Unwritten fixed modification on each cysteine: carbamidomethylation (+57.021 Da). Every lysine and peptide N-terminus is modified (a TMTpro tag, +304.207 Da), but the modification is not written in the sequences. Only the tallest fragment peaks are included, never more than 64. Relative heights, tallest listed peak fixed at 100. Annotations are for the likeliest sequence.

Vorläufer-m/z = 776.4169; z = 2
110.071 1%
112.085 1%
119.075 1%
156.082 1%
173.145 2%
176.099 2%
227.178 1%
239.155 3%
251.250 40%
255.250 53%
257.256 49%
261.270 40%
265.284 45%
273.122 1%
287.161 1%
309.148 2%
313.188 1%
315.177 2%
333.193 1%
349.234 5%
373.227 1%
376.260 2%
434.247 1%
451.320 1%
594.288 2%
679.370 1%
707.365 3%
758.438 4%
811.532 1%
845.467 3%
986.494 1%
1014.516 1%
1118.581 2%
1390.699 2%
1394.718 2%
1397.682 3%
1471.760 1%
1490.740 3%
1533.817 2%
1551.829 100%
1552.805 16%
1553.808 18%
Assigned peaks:
ion	m/z
y1	451.320
b2	594.288
a3	679.370
b3	707.365
y4	758.438
y5	845.467
y7	1118.581
p	1551.829
Hits:
- ECISGYSK (prob. 90%)
Mods: only the fixed ones | Theoretical neutral mass: 1550.8260 Da | Precursor error: -4.3 ppm | Share of listed intensity explained: 27% | Backbone bonds with an ion: 5 of 7 | Measured neutral mass: 1550.819 Da

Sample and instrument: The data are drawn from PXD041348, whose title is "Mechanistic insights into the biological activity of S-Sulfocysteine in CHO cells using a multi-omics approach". The sample under study is from Cricetulus griseus. Recorded for this sample: run type: fraction series; strain: CHO-K1 GS; material: cells; extract: tryptic peptides, high pH reversed-phase fraction; fraction: fraction 2. The digest was prepared with trypsin. Instrument: timsTOF Pro.